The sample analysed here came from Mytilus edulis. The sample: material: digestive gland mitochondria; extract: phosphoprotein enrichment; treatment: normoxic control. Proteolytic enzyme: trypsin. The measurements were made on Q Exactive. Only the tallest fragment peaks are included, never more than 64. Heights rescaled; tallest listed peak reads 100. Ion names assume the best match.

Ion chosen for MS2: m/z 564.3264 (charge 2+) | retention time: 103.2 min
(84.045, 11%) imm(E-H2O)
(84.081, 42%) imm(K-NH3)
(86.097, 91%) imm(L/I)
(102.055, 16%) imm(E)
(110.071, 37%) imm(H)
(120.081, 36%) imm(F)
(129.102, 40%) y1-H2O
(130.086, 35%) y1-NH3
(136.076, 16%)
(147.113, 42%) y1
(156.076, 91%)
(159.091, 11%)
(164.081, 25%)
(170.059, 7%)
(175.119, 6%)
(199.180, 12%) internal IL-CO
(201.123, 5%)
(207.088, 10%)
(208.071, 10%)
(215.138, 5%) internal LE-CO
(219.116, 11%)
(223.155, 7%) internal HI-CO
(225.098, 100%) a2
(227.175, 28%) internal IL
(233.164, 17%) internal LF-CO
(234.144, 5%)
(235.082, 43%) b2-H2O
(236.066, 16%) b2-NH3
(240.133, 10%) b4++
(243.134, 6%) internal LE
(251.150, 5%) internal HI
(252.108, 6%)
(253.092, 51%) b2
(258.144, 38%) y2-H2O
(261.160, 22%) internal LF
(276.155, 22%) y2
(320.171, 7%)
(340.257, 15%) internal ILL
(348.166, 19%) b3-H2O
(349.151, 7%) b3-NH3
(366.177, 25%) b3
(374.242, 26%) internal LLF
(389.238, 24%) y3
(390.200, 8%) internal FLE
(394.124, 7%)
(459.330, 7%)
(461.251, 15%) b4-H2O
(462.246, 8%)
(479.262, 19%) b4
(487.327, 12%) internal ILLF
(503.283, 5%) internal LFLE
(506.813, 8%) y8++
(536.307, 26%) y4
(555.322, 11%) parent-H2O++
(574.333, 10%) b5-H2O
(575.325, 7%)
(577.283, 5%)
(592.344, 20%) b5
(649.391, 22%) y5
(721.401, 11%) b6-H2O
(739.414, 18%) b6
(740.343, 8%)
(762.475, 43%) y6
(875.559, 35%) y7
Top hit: N(deam)HILLFLEK, 99%
Formula: C54H86N12O14; Monoisotopic mass: 1126.6386 Da; Mass error: -0.4 ppm; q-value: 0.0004; Order taken from the database: none